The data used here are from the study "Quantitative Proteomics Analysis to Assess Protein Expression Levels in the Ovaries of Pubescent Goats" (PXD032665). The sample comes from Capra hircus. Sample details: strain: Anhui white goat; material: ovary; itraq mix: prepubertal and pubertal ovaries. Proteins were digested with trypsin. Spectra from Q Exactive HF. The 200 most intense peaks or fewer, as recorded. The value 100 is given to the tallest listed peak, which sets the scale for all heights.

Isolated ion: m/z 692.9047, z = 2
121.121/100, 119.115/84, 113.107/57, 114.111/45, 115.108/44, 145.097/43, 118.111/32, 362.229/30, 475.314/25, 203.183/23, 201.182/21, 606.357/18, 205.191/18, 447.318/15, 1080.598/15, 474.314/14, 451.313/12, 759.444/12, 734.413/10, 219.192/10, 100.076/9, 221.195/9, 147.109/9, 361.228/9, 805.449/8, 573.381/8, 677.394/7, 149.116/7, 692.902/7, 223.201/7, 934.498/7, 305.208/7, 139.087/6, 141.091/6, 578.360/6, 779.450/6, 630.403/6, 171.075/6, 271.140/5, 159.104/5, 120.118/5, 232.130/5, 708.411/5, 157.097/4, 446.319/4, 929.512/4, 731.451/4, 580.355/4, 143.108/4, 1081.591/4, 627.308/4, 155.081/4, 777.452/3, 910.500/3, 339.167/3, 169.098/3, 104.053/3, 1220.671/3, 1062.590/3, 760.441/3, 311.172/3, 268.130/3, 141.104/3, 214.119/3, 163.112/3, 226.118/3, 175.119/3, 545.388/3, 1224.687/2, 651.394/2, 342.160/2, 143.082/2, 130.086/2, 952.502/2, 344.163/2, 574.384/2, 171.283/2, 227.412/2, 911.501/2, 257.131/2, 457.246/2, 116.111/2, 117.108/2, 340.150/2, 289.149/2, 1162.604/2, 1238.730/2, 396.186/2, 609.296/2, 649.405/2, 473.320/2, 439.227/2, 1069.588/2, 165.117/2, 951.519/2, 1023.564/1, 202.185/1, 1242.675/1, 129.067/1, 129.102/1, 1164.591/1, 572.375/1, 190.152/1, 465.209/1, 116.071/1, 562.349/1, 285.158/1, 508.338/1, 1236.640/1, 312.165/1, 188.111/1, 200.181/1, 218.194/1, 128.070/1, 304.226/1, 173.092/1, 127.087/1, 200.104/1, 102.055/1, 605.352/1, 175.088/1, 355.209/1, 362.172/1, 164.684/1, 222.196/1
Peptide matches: {"(+304.21)-GLMAGAEK(+304.21)": 0.99}
Mods: an iTRAQ 8-plex tag on the N-terminus and an iTRAQ 8-plex tag on K8; Calculated monoisotopic mass: 1383.8005 Da; Error: -4.1 ppm; Protein: Antiviral innate immune response receptor RIG-I (RIGI, A0A8C2R0L0); Neutral mass: 1383.795 Da; Order not shown by the fragments: none
Ion assignments: 451.31 -> y1 +K(+304.21), 580.36 -> y2 +E, 651.39 -> y3 +A, 708.41 -> y4 +G, 779.45 -> y5 +A, 910.50 -> y6 +M, 1023.56 -> y7 +L, 362.23 -> b1 +(+304.21)-G, 475.31 -> b2 +L, 606.36 -> b3 +M, 677.39 -> b4 +A, 734.41 -> b5 +G, 805.45 -> b6 +A, 934.50 -> b7 +E, 562.35 -> y2-H2O, 447.32 -> a2, 578.36 -> a3, 777.45 -> a6, 692.90 -> p 2+, 102.06 -> imm(E), 104.05 -> imm(M), 113.11 -> reporter, 114.11 -> reporter, 115.11 -> reporter, 116.11 -> reporter, 117.11 -> reporter, 118.11 -> reporter, 119.12 -> reporter, 120.12 -> reporter, 121.12 -> reporter, 911.50 -> y6 iso1